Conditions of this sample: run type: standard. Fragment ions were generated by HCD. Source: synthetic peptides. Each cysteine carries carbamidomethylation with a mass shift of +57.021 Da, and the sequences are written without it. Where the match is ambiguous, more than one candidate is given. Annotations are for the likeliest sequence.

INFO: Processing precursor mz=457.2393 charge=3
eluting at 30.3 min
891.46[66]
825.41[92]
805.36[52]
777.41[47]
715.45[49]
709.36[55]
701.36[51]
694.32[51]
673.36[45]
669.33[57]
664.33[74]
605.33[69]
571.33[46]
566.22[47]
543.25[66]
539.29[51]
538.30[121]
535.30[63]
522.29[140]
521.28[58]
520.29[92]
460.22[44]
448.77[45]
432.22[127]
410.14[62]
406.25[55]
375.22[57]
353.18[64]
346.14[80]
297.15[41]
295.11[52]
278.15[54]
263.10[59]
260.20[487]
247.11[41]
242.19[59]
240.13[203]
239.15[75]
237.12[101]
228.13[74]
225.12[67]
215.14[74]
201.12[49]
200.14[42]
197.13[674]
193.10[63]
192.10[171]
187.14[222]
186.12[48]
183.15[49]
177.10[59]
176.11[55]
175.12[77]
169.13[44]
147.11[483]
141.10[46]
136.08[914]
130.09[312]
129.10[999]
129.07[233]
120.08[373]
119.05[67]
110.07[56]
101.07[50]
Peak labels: y1 +K = 147.11; y2 +M = 278.15; y3 +K = 406.25; y4 +E = 535.30; y5 +E = 664.33; y6 +L = 777.41; y7 +N = 891.46; y1-H2O = 129.10; y1-NH3 = 130.09; b2-H2O = 247.11; a2 = 237.12; immonium Y = 136.08
Candidate peptides: {"YTTLNLEEKMK": "99%"}
Precursor error: +0.1 ppm
Explained intensity: 38%
Cleavages seen: 7 of 10
Observed mass: 1368.696 Da
Stretches of unproven order: Y1-L4